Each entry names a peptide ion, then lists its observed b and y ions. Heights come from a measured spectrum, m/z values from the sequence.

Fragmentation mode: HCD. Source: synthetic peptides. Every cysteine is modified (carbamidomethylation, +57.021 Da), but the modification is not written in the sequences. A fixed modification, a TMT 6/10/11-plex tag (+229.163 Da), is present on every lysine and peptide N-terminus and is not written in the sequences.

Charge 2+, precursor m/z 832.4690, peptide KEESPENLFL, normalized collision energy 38
279.170	6	y2
515.303	1	b5 2+
579.824	29	b6 2+
587.428	2	b1
636.845	100	b7 2+
693.387	25	b8 2+
716.471	2	b2
766.922	4	b9 2+
845.513	4	b3
932.545	5	b4
1158.641	2	b6
1272.684	6	b7
1385.768	1	b8

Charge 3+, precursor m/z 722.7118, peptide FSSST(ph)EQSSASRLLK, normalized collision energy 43
376.276	100	y1
377.239	42	b1
379.776	3	y4 2+
423.292	3	y5 2+
458.811	4	y6 2+
464.271	25	b2
489.360	51	y2
502.327	7	y7 2+
545.843	7	y8 2+
551.303	29	b3
602.444	37	y3
609.872	23	y9 2+
638.335	12	b4
674.393	25	y10 2+
1003.646	3	y7
1090.678	4	y8

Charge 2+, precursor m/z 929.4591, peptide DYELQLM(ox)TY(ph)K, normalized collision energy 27
345.197	100	b1
376.276	58	y1
508.260	33	b2
619.305	28	y2
637.303	88	b3
720.353	49	y3
750.387	72	b4
867.388	39	y4
878.446	91	b5
980.473	38	y5
991.530	62	b6
1108.531	11	y6
1138.565	12	b7
1221.615	22	y7
1482.642	9	b9
1513.721	10	y9

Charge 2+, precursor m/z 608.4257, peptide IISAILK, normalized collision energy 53
343.254	100	b1
376.276	42	y1
456.338	32	b2
489.360	23	y2
543.370	46	b3
602.444	6	y3
614.407	18	b4
673.481	3	y4
727.492	3	b5
760.513	3	y5
873.597	1	y6